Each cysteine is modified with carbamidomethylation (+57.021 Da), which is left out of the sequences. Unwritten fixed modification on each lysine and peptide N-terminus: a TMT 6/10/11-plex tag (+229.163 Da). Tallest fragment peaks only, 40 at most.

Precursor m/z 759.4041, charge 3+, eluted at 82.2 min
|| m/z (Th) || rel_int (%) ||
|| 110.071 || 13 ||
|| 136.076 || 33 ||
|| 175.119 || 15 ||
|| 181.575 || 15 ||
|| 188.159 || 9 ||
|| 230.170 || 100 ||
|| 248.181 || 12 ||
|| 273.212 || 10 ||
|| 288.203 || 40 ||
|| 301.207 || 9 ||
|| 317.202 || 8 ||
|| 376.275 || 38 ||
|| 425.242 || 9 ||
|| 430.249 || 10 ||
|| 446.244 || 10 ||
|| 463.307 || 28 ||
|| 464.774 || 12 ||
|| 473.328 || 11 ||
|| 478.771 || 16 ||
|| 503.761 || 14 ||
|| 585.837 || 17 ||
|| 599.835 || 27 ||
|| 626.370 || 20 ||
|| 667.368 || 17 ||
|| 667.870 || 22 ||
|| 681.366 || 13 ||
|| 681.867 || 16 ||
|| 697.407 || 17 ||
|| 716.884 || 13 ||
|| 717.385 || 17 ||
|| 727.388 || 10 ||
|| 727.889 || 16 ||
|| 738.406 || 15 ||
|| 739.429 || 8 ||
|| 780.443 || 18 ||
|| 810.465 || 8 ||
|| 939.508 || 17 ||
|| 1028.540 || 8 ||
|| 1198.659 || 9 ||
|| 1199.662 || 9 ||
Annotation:
  376.275 y1
  463.307 y2
  626.370 y3
  697.407 y4
  301.207 b1
  430.249 b2
  478.771 b7^2+
  1198.659 b9
  599.835 b9^2+
  681.366 b10^2+
  716.884 b11^2+
  780.443 y5-CH4SO
  739.429 b5-NH3
  810.465 b6-NH3
  939.508 b7-NH3
  273.212 a1
  136.076 Imm-Y
  230.170 cleaved tag
  681.867 b10^2+ isotope
  717.385 b11^2+ isotope
  1199.662 b9 isotope
Matches:
* AELRGAEIEYAM(+15.99)AYSK [99%]
Mods: oxidation on M12
Formula: C95[13C]8H164N22[15N]2O31S
Theoretical neutral mass: 2275.1924 Da
Share of listed intensity explained: 62%
Bond coverage: 10 of 15
Protein: Myeloid-derived growth factor (Mydgf, Q9CPT4)
Location: 103-118
Order taken from the database: L3-E7, I8-E9

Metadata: Sample: Mus musculus. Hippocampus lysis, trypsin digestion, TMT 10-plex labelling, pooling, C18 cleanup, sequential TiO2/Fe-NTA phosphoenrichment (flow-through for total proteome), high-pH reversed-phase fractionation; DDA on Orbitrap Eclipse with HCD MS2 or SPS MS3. The peptides come from proteins digested with trypsin. Recorded with HCD fragmentation (instrument: Orbitrap Eclipse).